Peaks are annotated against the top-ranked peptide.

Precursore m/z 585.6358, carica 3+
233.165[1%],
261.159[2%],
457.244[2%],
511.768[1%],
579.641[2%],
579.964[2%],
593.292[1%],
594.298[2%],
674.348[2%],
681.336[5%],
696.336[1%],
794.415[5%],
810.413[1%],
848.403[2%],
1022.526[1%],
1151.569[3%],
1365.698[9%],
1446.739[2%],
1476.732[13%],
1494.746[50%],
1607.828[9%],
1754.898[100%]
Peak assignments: 233.165 -> a(2) | 261.159 -> b(2) | 457.244 -> y(3) | 511.768 -> y(8)++ | 579.641 -> p-H2O+++ | 579.964 -> p-NH3+++ | 594.298 -> y(4) | 674.348 -> y(10)-H2O++ | 681.336 -> y(5) | 794.415 -> y(6) | 848.403 -> b(6) | 1022.526 -> y(8) | 1151.569 -> y(9) | 1365.698 -> y(10) | 1476.732 -> y(11)-H2O | 1494.746 -> y(11) | 1607.828 -> y(12) | 1754.898 -> p
Peptide candidates: {"FIEK[+86.0368]EDLLSHFYK": "90%"}
Chemical formula: C84H123N17O24
Monoisotopic mass: 1753.8927 Da
Error: -4.1 ppm
Bonds covered: 10 of 12
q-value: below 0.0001
Protein's organism: Mus musculus
Stretches of unproven order: F11-K13

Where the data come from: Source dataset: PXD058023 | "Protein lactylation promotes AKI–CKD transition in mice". The material is from Mus musculus. Experimental condition: material: kidney. The protease here was trypsin. Acquired on timsTOF Pro. The peak lists were processed by MaxQuant, which moves fragments of known charge to their 1+ m/z.